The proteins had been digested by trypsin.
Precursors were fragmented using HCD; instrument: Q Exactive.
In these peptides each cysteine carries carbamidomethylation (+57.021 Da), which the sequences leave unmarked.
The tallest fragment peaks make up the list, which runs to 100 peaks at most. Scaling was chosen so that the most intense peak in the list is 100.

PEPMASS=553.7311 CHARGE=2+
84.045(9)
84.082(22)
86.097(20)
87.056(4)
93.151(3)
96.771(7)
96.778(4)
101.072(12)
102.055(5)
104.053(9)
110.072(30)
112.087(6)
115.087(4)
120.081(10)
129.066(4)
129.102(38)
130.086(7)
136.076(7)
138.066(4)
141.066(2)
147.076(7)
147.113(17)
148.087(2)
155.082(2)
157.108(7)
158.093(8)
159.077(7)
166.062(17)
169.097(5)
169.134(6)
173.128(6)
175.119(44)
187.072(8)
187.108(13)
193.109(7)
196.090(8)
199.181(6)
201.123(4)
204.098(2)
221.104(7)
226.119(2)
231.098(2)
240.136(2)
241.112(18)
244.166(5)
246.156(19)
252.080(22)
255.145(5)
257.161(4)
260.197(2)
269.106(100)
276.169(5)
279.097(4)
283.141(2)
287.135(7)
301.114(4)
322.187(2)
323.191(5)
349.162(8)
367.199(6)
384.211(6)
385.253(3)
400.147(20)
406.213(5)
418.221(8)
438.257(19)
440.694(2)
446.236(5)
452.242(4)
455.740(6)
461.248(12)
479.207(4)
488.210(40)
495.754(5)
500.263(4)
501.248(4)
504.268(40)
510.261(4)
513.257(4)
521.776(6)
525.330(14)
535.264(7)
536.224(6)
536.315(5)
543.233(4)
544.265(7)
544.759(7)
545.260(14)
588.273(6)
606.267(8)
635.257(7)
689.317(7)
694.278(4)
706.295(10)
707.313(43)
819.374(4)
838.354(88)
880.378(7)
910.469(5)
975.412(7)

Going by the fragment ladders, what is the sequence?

The precursor has m/z 553.7311 and charge 2+, which gives a neutral mass of 1105.448 Da.

Starting from water plus a proton (19.018), the y series reads from the C-terminus:
y1 175.119: +156.101 = R
y2 246.156: +71.037 = A
y4 446.236: +200.080 = maybe A + E; order not shown
y5 606.267: +160.031 = C(+57.02)
y6 707.313: +101.046 = T
y7 838.354: +131.041 = M
y8 975.412: +137.058 = H
MH+ - last y ion: 131.04 = M

b ions in order from the N-terminus, measured from a proton (1.007):
b2 269.106: +268.099 = maybe H + M; order not shown
b3 400.147: +131.041 = M

These steps get as far as MHMTC[gap 200.080]AR, leaving the gaps open.

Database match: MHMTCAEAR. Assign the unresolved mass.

AE weighs 200.080, for the gap of 200.080.
Total: 1105.447 Da calculated, 1105.448 Da from the precursor.

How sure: 99%
Fragment assignments:
| m/z | ion |
|---|---|
| 84.05 | immonium E-H2O |
| 102.06 | immonium E |
| 104.05 | immonium M |
| 110.07 | immonium H |
| 112.09 | immonium R-NH3 |
| 157.11 | y1-H2O |
| 158.09 | y1-NH3 |
| 175.12 | y1 |
| 241.11 | a2 |
| 246.16 | y2 |
| 269.11 | b2 |
| 400.15 | b3 |
| 446.24 | y4 |
| 479.21 | y8-H2O^2 |
| 488.21 | y8^2 |
| 606.27 | y5 |
| 707.31 | y6 |
| 838.35 | y7 |
| 975.41 | y8 |